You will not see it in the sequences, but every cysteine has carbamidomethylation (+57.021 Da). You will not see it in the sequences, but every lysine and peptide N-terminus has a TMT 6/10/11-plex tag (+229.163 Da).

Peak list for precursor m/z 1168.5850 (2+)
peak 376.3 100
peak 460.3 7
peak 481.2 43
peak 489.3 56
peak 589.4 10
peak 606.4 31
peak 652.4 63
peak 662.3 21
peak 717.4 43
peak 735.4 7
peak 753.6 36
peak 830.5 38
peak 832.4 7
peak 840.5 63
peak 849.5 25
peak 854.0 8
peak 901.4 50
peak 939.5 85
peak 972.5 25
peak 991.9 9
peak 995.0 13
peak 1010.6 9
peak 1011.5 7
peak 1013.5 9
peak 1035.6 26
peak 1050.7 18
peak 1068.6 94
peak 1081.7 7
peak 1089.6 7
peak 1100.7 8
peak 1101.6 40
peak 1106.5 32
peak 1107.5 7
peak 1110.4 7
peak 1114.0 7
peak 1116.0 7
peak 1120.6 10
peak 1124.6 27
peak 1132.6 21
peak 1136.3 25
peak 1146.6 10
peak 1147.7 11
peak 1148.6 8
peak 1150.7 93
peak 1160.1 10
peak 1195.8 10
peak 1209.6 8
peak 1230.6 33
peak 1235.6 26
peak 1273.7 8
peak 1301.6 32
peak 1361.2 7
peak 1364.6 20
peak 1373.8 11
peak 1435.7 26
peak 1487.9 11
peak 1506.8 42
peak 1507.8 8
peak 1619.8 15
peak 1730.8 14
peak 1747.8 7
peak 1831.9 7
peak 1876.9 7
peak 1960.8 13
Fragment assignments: 376.3: y1; 606.4: y3; 735.4: y4; 849.5: y5; 1035.6: y6; 1106.5: y7; 1235.6: y8; 1364.6: y9; 1435.7: y10; 1506.8: y11; 1619.8: y12; 1747.8: y13; 1876.9: y14; 460.3: b2; 717.4: b4; 830.5: b5; 901.4: b6; 972.5: b7; 1101.6: b8; 1230.6: b9; 1301.6: b10; 1487.9: b11; 1730.8: b13; 1831.9: b14; 1960.8: b15; 832.4: y5-NH3; 1089.6: y7-NH3; 1273.7: a10; 589.4: b3 or y3-NH3; 1107.5: y7 M+1; 1507.8: y11 M+1
Interpretation: TEEQIAAEEAWNETEK (0.99)
Modified residues: only the fixed ones
Chemical formula: C95[13C]8H160N22[15N]2O37
Calculated mass: 2335.1585 Da
Precursor mass error: -1.3 ppm
Bond coverage: 14 of 15
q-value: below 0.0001
Protein match: Unconventional myosin-XVIIIa (MYO18A, Q92614)
Organism: Homo sapiens
Order taken from the database: T1-E2

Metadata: Derived from Homo sapiens. The sample was digested using trypsin. Mass spectrometer: Orbitrap Fusion. Fragmentation method: CID. The fragment scans are low resolution (about ±0.5 m/z).